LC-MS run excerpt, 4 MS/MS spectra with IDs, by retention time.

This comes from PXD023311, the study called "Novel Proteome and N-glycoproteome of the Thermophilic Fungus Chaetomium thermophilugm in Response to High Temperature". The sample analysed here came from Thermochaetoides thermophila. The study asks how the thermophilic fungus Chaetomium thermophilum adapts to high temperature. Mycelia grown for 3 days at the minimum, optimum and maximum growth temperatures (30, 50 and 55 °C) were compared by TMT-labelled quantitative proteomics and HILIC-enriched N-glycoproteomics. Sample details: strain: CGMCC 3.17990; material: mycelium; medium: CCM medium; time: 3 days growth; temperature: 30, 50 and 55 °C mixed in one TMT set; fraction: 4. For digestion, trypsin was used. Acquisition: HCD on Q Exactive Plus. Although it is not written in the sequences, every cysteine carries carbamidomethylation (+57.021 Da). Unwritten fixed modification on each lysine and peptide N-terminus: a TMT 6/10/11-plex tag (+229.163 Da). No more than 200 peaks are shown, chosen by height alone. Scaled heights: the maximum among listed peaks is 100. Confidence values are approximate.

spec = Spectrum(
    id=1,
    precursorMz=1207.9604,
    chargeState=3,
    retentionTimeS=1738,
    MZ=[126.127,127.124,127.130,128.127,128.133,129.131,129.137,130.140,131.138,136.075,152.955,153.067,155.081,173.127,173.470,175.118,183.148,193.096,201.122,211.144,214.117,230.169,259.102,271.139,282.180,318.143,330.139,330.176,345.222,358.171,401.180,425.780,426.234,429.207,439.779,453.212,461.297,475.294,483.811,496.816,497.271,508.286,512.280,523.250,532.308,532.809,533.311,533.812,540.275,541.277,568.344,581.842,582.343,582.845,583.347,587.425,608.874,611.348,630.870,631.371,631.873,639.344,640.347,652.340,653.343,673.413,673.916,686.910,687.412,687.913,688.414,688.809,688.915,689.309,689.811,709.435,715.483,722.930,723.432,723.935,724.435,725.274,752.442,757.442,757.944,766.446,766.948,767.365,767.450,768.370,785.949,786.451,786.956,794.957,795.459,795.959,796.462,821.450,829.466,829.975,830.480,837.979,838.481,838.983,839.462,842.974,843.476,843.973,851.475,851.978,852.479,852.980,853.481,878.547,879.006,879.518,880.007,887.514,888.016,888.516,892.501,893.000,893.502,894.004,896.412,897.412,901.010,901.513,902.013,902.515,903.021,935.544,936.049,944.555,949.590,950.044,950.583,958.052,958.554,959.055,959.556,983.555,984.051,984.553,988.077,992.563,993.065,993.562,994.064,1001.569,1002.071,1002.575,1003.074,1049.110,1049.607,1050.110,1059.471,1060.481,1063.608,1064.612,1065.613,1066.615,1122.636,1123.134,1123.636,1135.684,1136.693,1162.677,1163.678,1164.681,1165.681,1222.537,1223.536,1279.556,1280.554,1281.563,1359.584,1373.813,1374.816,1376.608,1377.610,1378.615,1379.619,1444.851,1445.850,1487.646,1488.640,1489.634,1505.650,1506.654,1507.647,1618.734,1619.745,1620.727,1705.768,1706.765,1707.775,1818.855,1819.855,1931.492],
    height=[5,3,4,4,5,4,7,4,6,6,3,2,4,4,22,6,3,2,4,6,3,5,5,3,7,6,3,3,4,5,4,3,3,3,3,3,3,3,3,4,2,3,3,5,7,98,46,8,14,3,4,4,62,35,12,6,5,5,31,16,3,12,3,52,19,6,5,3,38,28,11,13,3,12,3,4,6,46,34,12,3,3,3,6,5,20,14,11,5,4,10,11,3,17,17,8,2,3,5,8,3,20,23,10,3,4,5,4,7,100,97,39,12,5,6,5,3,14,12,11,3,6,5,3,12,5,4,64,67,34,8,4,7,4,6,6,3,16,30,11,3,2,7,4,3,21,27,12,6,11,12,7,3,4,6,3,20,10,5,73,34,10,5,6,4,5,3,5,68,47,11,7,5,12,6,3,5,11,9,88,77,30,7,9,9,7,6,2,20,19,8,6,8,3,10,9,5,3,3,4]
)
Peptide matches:
- KQYADVPLASGNVLSIEPGYYEDGSYGIR as its M+2 isotope (high, 99%)
Peak identities: 175.12 y1 | 345.22 y3 | 508.29 y4 | 652.34 y6 | 767.37 y7 | 896.41 y8 | 1059.47 y9 | 1222.54 y10 | 1279.56 y11 | 1376.61 y12 | 688.81 y12^2 | 1505.65 y13 | 1618.73 y14 | 1705.77 y15 | 1818.86 y16 | 587.43 b1 | 715.48 b2 | 878.55 b3 | 439.78 b3^2 | 949.59 b4 | 475.29 b4^2 | 1064.61 b5 | 532.81 b5^2 | 1163.68 b6 | 582.34 b6^2 | 630.87 b7^2 | 1373.81 b8 | 687.41 b8^2 | 1444.85 b9 | 722.93 b9^2 | 766.45 b10^2 | 794.96 b11^2 | 851.98 b12^2 | 901.51 b13^2 | 958.05 b14^2 | 1001.57 b15^2 | 1122.64 b17^2 | 1359.58 y12-17 | 1487.65 y13-18 | 757.44 b10-18^2 | 785.95 b11-18^2 | 842.97 b12-18^2 | 892.50 b13-18^2 | 893.00 b13-17^2 | 992.56 b15-18^2 | 1049.11 b16-18^2 | 1049.61 b16-17^2 | 1135.68 a6 | 155.08 PG internal | 173.13 LS-28 internal | 183.15 PL-28 internal | 201.12 LS internal | 211.14 PL internal | 214.12 NV internal | 259.10 SGN internal | 271.14 GNV internal | 282.18 PLA internal | 318.14 PGY internal | 330.14 ASGN internal | 358.17 SGNV internal | 426.23 PLASG internal | 540.28 PLASGN internal | 725.27 PGYYED internal | 136.08 Imm-Y | 230.17 tag ion | 126.13 tag reporter | 127.12 tag reporter | 127.13 tag reporter | 128.13 tag reporter | 128.13 tag reporter | 129.13 tag reporter | 129.14 tag reporter | 130.14 tag reporter | 131.14 tag reporter | 533.31 b5^2 iso1 | 533.81 b5^2 iso2 | 541.28 PLASGN internal iso1 | 582.85 b6^2 iso1 | 583.35 b6^2 iso2 | 631.37 b7^2 iso1 | 631.87 b7^2 iso2 | 653.34 y6 iso1 | 687.91 b8^2 iso1 | 688.41 b8^2 iso2 | 688.92 b8^2 iso3 | 689.31 y12^2 iso1 | 689.81 y12^2 iso2 | 723.43 b9^2 iso1 | 723.94 b9^2 iso2 | 724.44 b9^2 iso3 | 757.94 b10-18^2 iso1 | 766.95 b10^2 iso1 | 767.45 b10^2 iso2 | 768.37 y7 iso1 | 786.45 b11-18^2 iso1 | 786.96 b11-18^2 iso2 | 795.46 b11^2 iso1 | 795.96 b11^2 iso2 | 796.46 b11^2 iso3 | 843.48 b12-18^2 iso1 | 843.97 b12-18^2 iso2 | 852.48 b12^2 iso1 | 852.98 b12^2 iso2 | 853.48 b12^2 iso3 | 893.50 b13-17^2 iso1 | 894.00 b13-17^2 iso2 | 897.41 y8 iso1 | 902.01 b13^2 iso1 | 902.52 b13^2 iso2 | 903.02 b13^2 iso3 | 958.55 b14^2 iso1 | 959.06 b14^2 iso2 | 959.56 b14^2 iso3 | 993.07 b15-18^2 iso1 | 993.56 b15-18^2 iso2 | 994.06 b15-18^2 iso3 | 1002.07 b15^2 iso1 | 1002.58 b15^2 iso2 | 1003.07 b15^2 iso3 | 1050.11 b16-17^2 iso1 | 1060.48 y9 iso1 | 1065.61 b5 iso1 | 1066.62 b5 iso2 | 1123.13 b17^2 iso1 | 1123.64 b17^2 iso2 | 1136.69 a6 iso1 | 1164.68 b6 iso1 | 1165.68 b6 iso2 | 1223.54 y10 iso1 | 1280.55 y11 iso1 | 1281.56 y11 iso2 | 1374.82 b8 iso1 | 1377.61 y12 iso1 | 1378.62 y12 iso2 | 1379.62 y12 iso3 | 1445.85 b9 iso1 | 1488.64 y13-18 iso1 | 1489.63 y13-18 iso2 | 1506.65 y13 iso1 | 1507.65 y13 iso2 | 1619.75 y14 iso1 | 1706.77 y15 iso1 | 1707.78 y15 iso2 | 1819.86 y16 iso1

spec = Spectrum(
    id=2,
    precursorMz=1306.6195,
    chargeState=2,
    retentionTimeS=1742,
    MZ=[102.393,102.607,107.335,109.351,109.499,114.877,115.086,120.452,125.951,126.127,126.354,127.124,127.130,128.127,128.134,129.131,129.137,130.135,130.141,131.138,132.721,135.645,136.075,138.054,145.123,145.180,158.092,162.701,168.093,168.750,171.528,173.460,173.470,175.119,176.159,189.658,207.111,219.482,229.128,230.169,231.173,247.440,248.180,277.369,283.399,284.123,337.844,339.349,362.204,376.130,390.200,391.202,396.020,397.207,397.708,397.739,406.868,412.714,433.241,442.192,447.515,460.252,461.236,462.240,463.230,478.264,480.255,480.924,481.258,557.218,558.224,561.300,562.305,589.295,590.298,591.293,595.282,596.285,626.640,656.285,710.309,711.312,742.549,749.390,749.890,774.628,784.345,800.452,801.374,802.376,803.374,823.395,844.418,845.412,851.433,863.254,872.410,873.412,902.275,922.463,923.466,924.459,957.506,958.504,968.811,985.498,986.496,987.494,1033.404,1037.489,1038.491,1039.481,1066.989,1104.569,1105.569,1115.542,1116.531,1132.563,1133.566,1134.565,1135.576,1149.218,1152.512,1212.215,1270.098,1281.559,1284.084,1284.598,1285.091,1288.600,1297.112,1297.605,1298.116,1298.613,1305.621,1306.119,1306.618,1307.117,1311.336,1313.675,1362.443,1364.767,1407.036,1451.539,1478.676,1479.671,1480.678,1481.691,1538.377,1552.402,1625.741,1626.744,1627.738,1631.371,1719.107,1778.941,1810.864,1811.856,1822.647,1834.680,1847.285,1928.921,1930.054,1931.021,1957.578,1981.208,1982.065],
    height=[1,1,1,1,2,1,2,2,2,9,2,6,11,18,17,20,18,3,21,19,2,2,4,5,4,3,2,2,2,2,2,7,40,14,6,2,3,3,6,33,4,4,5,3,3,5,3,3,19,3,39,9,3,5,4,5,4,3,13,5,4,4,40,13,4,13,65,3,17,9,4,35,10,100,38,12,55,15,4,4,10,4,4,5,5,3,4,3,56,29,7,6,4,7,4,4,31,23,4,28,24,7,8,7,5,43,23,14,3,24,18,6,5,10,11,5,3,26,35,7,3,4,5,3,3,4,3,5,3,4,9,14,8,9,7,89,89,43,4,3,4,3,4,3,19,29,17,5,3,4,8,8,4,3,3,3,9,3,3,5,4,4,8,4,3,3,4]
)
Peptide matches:
- CAQPDALFPTQDDVLDDAYAR as its M+2 isotope (high, 98%)
Peak identities: 175.12 y1 | 480.26 y4 | 595.28 y5 | 710.31 y6 | 823.40 y7 | 922.46 y8 | 1037.49 y9 | 1152.51 y10 | 1478.68 y13 | 1625.74 y14 | 390.20 b1 | 461.24 b2 | 589.30 b3 | 801.37 b5 | 872.41 b6 | 985.50 b7 | 1132.56 b8 | 158.09 y1-17 | 229.13 y2-17 | 463.23 y4-17 | 1066.99 y19-17^2 | 784.35 b5-17 | 1115.54 b8-17 | 362.20 a1 | 433.24 a2 | 561.30 a3 | 844.42 a6 | 957.51 a7 | 1104.57 a8 | 1297.11 precursor-17^2 | 1305.62 precursor^2 | 284.12 PDA internal | 397.21 PDAL internal | 442.19 PTQD internal | 557.22 PTQDD internal | 656.29 PTQDDV internal | 136.08 Imm-Y | 230.17 tag ion | 126.13 tag reporter | 127.12 tag reporter | 127.13 tag reporter | 128.13 tag reporter | 128.13 tag reporter | 129.13 tag reporter | 129.14 tag reporter | 130.14 tag reporter | 130.14 tag reporter | 131.14 tag reporter | 231.17 tag ion iso1 | 391.20 b1 iso1 | 462.24 b2 iso1 | 481.26 y4 iso1 | 558.22 PTQDD internal iso1 | 562.31 a3 iso1 | 590.30 b3 iso1 | 596.29 y5 iso1 | 711.31 y6 iso1 | 802.38 b5 iso1 | 803.37 b5 iso2 | 873.41 b6 iso1 | 923.47 y8 iso1 | 958.50 a7 iso1 | 986.50 b7 iso1 | 987.49 b7 iso2 | 1038.49 y9 iso1 | 1105.57 a8 iso1 | 1133.57 b8 iso1 | 1134.57 b8 iso2 | 1135.58 b8 iso3 | 1297.61 precursor-17^2 iso1 | 1298.12 precursor-17^2 iso2 | 1298.61 precursor-17^2 iso3 | 1306.12 precursor^2 iso1 | 1306.62 precursor^2 iso2 | 1307.12 precursor^2 iso3 | 1479.67 y13 iso1 | 1480.68 y13 iso2 | 1481.69 y13 iso3 | 1626.74 y14 iso1 | 1627.74 y14 iso2

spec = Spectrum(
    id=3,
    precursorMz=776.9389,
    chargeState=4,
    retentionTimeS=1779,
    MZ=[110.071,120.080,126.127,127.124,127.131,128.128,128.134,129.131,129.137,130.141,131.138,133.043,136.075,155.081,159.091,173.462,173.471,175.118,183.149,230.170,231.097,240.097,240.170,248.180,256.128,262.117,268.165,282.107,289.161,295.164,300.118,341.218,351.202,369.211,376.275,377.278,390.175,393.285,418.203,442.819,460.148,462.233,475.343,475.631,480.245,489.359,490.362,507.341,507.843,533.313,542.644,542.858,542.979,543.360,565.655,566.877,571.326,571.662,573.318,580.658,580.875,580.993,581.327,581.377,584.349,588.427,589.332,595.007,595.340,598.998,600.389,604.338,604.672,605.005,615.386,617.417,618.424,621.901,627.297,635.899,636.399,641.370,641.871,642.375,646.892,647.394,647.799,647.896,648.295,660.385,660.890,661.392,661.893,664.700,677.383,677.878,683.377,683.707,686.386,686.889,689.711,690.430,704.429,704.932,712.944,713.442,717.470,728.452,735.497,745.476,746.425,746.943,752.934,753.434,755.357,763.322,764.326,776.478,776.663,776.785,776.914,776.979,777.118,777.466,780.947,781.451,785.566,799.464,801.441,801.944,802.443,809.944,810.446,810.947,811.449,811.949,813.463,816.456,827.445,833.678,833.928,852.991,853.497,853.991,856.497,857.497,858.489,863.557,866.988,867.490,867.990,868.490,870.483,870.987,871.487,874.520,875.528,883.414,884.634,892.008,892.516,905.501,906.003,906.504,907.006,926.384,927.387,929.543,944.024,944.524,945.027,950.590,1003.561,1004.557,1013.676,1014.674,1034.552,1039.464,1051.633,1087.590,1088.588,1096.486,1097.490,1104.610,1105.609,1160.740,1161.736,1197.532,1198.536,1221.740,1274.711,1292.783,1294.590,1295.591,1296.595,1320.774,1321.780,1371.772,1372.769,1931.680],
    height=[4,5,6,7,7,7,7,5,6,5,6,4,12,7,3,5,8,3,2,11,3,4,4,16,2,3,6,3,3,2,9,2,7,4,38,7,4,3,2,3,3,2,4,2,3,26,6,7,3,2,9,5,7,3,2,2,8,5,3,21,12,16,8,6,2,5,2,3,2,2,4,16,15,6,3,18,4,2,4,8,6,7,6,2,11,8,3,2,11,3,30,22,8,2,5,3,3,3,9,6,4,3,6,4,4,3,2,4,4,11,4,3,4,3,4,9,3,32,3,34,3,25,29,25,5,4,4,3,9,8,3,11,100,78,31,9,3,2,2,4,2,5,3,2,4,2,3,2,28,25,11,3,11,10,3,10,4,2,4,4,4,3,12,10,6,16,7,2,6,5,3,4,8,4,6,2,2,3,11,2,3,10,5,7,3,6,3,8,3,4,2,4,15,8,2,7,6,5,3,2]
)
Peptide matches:
- KVVVEFCPSDIPGLTEEQQLK as its M+1 isotope (high, 99%)
Peak identities: 376.28 y1 | 489.36 y2 | 617.42 y3 | 745.48 y4 | 874.52 y5 | 1003.56 y6 | 1104.61 y7 | 1274.71 y9 | 1371.77 y10 | 686.39 y10^2 | 785.57 b3 | 393.29 b3^2 | 884.63 b4 | 442.82 b4^2 | 1013.68 b5 | 507.34 b5^2 | 1160.74 b6 | 580.88 b6^2 | 1320.77 b7 | 660.89 b7^2 | 752.93 b9^2 | 810.45 b10^2 | 866.99 b11^2 | 944.02 b13^2 | 600.39 y3-17 | 728.45 y4-17 | 1087.59 y7-17 | 677.38 y10-18^2 | 801.44 b10-18^2 | 1292.78 a7 | 155.08 PG internal | 231.10 TE internal | 268.17 IPG internal | 282.11 PSD-18 internal | 300.12 PSD internal | 369.21 PGLT internal | 460.15 CPSD internal | 627.30 PGLTEE internal | 120.08 Imm-F | 133.04 Imm-C(cam) | 230.17 tag ion | 126.13 tag reporter | 127.12 tag reporter | 127.13 tag reporter | 128.13 tag reporter | 128.13 tag reporter | 129.13 tag reporter | 129.14 tag reporter | 130.14 tag reporter | 131.14 tag reporter | 377.28 y1 iso1 | 490.36 y2 iso1 | 507.84 b5^2 iso1 | 581.38 b6^2 iso1 | 618.42 y3 iso1 | 661.39 b7^2 iso1 | 661.89 b7^2 iso2 | 686.89 y10^2 iso1 | 753.43 b9^2 iso1 | 801.94 b10-18^2 iso1 | 802.44 b10-18^2 iso2 | 810.95 b10^2 iso1 | 811.45 b10^2 iso2 | 811.95 b10^2 iso3 | 867.49 b11^2 iso1 | 867.99 b11^2 iso2 | 868.49 b11^2 iso3 | 875.53 y5 iso1 | 944.52 b13^2 iso1 | 945.03 b13^2 iso2 | 1004.56 y6 iso1 | 1014.67 b5 iso1 | 1088.59 y7-17 iso1 | 1105.61 y7 iso1 | 1161.74 b6 iso1 | 1321.78 b7 iso1 | 1372.77 y10 iso1

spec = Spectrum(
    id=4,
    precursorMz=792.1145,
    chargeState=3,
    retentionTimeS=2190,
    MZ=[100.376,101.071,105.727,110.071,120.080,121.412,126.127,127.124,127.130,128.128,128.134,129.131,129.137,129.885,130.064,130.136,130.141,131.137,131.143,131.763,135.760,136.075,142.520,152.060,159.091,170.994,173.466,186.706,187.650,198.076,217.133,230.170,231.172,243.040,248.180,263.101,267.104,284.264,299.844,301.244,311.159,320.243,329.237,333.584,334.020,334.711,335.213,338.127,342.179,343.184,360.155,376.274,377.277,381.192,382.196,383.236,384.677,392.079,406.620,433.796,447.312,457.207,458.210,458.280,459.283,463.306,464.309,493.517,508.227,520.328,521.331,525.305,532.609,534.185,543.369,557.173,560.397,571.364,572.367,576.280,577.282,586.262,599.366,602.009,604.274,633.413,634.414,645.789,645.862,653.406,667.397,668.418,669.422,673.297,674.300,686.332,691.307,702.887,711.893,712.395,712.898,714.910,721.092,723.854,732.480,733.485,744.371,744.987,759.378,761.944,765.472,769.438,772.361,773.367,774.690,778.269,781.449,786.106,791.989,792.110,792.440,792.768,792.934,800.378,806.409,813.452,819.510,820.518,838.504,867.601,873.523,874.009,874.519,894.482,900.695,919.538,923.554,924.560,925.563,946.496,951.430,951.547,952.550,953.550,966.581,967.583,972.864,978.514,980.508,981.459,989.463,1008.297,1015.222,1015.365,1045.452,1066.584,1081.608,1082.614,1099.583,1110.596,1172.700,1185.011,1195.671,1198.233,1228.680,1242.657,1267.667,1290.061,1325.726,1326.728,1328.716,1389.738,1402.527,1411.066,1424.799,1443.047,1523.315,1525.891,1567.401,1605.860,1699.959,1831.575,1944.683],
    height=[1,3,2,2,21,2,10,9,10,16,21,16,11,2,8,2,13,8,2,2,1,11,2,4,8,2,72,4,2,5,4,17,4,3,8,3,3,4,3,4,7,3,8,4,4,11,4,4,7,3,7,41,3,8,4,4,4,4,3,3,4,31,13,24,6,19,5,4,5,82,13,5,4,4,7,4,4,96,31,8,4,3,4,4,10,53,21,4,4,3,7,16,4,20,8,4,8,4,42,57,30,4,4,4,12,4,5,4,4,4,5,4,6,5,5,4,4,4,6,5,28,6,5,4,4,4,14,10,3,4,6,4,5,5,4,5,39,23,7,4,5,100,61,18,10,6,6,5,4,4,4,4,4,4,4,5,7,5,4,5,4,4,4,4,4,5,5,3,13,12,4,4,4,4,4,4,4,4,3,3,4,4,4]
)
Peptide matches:
- VELPPWPPFDFSVLGSK as its M+1 isotope (high, 99%)
Peak identities: 376.27 y1 | 463.31 y2 | 520.33 y3 | 633.41 y4 | 732.48 y5 | 819.51 y6 | 966.58 y7 | 1081.61 y8 | 1228.68 y9 | 1325.73 y10 | 711.89 y11^2 | 329.24 b1 | 458.28 b2 | 571.36 b3 | 668.42 b4 | 765.47 b5 | 951.55 b6 | 702.89 y11-18^2 | 1389.74 b10-18 | 301.24 a1 | 543.37 a3 | 923.55 a6 | 786.11 precursor-17^3 | 263.10 FD internal | 342.18 PPF internal | 360.16 PFD internal | 381.19 PPW internal | 457.21 PPFD internal | 604.27 PPFDF internal | 691.31 PPFDFS internal | 120.08 Imm-F | 159.09 Imm-W | 230.17 tag ion | 126.13 tag reporter | 127.12 tag reporter | 127.13 tag reporter | 128.13 tag reporter | 128.13 tag reporter | 129.13 tag reporter | 129.14 tag reporter | 130.14 tag reporter | 130.14 tag reporter | 131.14 tag reporter | 131.14 tag reporter | 231.17 tag ion iso1 | 343.18 PPF internal iso1 | 377.28 y1 iso1 | 382.20 PPW internal iso1 | 458.21 PPFD internal iso1 | 459.28 b2 iso1 | 464.31 y2 iso1 | 521.33 y3 iso1 | 572.37 b3 iso1 | 634.41 y4 iso1 | 669.42 b4 iso1 | 712.40 y11^2 iso1 | 712.90 y11^2 iso2 | 733.49 y5 iso1 | 820.52 y6 iso1 | 924.56 a6 iso1 | 925.56 a6 iso2 | 952.55 b6 iso1 | 953.55 b6 iso2 | 967.58 y7 iso1 | 1082.61 y8 iso1 | 1326.73 y10 iso1